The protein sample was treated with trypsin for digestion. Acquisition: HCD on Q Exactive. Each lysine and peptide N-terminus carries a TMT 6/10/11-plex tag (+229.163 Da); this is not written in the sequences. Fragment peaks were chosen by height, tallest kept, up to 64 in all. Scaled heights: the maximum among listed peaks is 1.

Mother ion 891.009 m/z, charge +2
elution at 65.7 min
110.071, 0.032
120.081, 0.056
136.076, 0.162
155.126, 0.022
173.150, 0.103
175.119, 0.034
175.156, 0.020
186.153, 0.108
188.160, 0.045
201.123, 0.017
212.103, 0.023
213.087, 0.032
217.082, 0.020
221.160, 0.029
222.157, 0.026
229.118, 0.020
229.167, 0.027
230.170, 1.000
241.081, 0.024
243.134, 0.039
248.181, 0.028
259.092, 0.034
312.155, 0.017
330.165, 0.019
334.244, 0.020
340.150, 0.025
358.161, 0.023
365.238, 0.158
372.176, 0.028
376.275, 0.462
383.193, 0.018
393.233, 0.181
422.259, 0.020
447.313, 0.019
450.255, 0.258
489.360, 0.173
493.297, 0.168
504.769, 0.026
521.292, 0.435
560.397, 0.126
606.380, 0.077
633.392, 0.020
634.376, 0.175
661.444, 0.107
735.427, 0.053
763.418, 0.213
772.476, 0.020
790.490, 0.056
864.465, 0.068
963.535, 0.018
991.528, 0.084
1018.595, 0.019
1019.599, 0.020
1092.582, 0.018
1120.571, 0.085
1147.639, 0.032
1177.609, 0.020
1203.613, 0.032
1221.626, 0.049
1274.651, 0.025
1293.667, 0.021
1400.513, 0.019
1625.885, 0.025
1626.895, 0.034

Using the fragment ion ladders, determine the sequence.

The neutral mass is 1780.003 Da for the 2+ precursor at m/z 891.009.

The y series goes from the C-terminus, and its starting value is water plus a proton (19.018):
y1 376.275: +357.257 = K(+229.16)
y2 489.360: +113.085 = L/I
y3 560.397: +71.037 = A
y4 661.444: +101.047 = T
y5 790.490: +129.046 = E
y7 1018.595: +228.105 = a gap that fits D + L/I, or E + V, or M + P, or N + N (order open)
y8 1147.639: +129.044 = E
Step from the last y ion to MH+: 633.37 = an unread stretch

Beginning at a proton (1.007), read the b ions from the N-terminus:
b1 393.233: +392.226 = Y with the terminal +229.16
b2 450.255: +57.022 = G
b3 521.292: +71.037 = A
b4 634.376: +113.084 = L/I
b5 763.418: +129.042 = E
b7 991.528: +228.110 = a gap that fits D + L/I, or E + V, or M + P (order open)
b8 1120.571: +129.043 = E
b9 1221.626: +101.055 = T
From the final b ion to the full peptide (MH+, water subtracted): 541.37 = an unread stretch

Sequence with mass gaps: YGALE{228.110}ETALK. L stands for leucine or isoleucine, which have the same mass.

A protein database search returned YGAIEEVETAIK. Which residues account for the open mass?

Gap 228.110 -> EV (228.111)
The whole peptide comes to 1780.002 Da, against 1780.003 measured.

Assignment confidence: near certain
Peak annotations: 136.076 [imm. Y], 201.123 [internal EV-CO], 229.118 [internal EV], 230.170 [tag ion], 241.081 [internal EE-H2O], 243.134 [internal IE], 259.092 [internal EE], 312.155 [internal VET-H2O], 330.165 [internal VET], 340.150 [internal EEV-H2O], 358.161 [internal EEV], 365.238 [a1+], 372.176 [internal IEE], 376.275 [y1+], 393.233 [b1+], 422.259 [a2+], 450.255 [b2+], 489.360 [y2+], 493.297 [a3+], 521.292 [b3+], 560.397 [y3+], 606.380 [a4+], 634.376 [b4+], 661.444 [y4+], 735.427 [a5+], 763.418 [b5+], 772.476 [y5-H2O+], 790.490 [y5+], 963.535 [a7+], 991.528 [b7+], 1018.595 [y7+], 1019.599 [y7+ M+1], 1092.582 [a8+], 1120.571 [b8+], 1147.639 [y8+], 1203.613 [b9-H2O+], 1221.626 [b9+], 1274.651 [b10-H2O+]